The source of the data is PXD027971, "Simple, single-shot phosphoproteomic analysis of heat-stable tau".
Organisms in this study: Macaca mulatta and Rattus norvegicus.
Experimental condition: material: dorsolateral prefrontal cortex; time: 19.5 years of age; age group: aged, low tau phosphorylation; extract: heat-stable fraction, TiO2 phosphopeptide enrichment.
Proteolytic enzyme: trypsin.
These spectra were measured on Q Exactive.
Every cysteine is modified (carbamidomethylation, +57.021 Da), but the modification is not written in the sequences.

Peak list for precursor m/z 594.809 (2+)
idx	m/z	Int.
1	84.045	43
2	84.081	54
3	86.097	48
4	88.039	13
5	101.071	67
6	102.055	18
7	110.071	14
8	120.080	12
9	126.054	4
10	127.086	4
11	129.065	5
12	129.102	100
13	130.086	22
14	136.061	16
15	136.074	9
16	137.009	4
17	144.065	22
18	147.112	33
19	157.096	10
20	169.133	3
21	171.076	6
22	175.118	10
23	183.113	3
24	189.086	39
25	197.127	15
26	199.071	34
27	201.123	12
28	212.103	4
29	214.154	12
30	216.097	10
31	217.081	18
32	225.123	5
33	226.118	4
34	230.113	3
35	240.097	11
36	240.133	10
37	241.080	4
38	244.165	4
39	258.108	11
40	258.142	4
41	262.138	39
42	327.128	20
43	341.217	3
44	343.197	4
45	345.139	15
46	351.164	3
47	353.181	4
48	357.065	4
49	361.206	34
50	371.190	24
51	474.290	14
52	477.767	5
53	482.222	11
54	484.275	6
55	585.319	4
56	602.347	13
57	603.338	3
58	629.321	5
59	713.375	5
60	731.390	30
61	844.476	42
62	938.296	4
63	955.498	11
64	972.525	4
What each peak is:
147.112	y1 +K
262.138	y2 +D
361.206	y3 +V
474.290	y4 +I
602.347	y5 +Q
731.390	y6 +Q(+0.98)
844.476	y7 +L
972.525	y8 +Q
217.081	b2 +DT
345.139	b3 +Q
129.102	y1-18
130.086	y1-17
343.197	y3-18
585.319	y5-17
713.375	y6-18
955.498	y8-17
477.767	y8-18^2+
199.071	b2-18
327.128	b3-18
88.039	a1
189.086	a2
212.103	internal-TQ-18
230.113	internal-TQ
258.108	internal-Q(+0.98)Q
341.217	internal-QIV
371.190	internal-QLQ(+0.98)
484.275	internal-LQ(+0.98)QI
84.045	Q-17 immonium
84.081	K-17 immonium
86.097	L/I immonium
101.071	Q immonium
Peptide call: DTQLQ(+0.98)QIVDK (confidence 0.98)
Modified residues: deamidation on Q5 | Backbone bonds with an ion: 8 of 9 | Precursor neutral mass: 1187.603 Da | Order not fixed by the main ion series: D1-T2